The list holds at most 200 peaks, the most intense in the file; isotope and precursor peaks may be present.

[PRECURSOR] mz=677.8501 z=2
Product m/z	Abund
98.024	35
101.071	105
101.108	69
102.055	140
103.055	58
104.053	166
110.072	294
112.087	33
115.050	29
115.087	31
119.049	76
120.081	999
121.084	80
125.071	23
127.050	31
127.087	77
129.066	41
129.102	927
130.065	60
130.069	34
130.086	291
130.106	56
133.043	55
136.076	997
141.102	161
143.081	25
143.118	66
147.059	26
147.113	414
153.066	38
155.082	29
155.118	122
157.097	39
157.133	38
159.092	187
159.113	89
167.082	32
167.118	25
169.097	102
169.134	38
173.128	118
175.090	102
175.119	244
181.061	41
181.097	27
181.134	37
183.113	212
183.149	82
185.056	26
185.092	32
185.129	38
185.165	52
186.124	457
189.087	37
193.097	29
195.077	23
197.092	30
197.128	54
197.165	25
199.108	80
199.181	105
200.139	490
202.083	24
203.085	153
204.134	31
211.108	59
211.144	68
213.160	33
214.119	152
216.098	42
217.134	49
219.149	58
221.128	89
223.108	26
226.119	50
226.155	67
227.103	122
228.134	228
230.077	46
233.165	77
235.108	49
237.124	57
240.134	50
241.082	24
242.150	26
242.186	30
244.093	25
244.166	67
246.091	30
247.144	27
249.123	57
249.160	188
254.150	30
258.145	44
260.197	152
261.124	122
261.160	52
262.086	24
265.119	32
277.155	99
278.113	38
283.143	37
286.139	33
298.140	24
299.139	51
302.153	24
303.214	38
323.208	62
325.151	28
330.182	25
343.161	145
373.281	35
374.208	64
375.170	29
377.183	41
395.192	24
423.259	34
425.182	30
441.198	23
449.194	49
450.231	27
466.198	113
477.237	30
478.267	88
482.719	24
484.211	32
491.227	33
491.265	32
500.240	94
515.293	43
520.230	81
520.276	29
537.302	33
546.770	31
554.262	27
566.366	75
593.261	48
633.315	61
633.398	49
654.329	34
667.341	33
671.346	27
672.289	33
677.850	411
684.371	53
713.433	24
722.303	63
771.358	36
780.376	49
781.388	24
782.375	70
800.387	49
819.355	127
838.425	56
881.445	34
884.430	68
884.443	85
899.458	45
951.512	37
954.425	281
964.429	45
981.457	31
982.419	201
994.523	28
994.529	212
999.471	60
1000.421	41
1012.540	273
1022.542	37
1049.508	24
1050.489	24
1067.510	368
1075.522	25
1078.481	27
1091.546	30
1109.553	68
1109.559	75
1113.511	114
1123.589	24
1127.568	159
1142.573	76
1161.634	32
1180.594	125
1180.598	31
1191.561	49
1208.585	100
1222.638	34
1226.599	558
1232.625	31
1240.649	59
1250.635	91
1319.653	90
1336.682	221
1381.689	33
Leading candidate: NLDLVEPYILK + a calcium ion in place of two protons (+37.947 Da) (site open)
Confidence in the match: 90%
Protein match: 40S ribosomal protein S16, putative (PF3D7_0813900, Q8IAX5) | Protein positions: 36-46 | Precursor neutral mass: 1353.686 Da
Assigned peaks:
| m/z | ion |
|---|---|
| 147.113 | y(1) |
| 260.197 | y(2) |
| 373.281 | y(3) |
| 633.398 | y(5) |
| 800.387 | y(6) |
| 899.458 | y(7) |
| 450.231 | y(7) 2+ |
| 1012.540 | y(8) |
| 1127.568 | y(9) |
| 1240.649 | y(10) |
| 228.134 | b(2) |
| 343.161 | b(3) |
| 722.303 | b(6) |
| 819.355 | b(7) |
| 982.419 | b(8) |
| 1208.585 | b(10) |
| 129.102 | y(1)-H2O |
| 130.086 | y(1)-NH3 |
| 242.186 | y(2)-H2O |
| 782.375 | y(6)-H2O |
| 881.445 | y(7)-H2O |
| 994.529 | y(8)-H2O |
| 1109.553 | y(9)-H2O |
| 1222.638 | y(10)-H2O |
| 211.108 | b(2)-NH3 |
| 325.151 | b(3)-H2O |
| 537.302 | b(5)-H2O |
| 1078.481 | b(9)-NH3 |
| 1191.561 | b(10)-NH3 |
| 200.139 | a(2) |
| 954.425 | a(8) |
| 1180.594 | a(10) |
| 677.850 | precursor 2+ |
| 374.208 | int PYI |
| 101.108 | imm. K |
| 136.076 | imm. Y |

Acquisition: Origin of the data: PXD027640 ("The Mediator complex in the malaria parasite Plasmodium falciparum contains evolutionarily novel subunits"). Sample organism: Plasmodium falciparum 3D7. Digestion of the proteins employed trypsin. The instrument in this experiment was Q Exactive.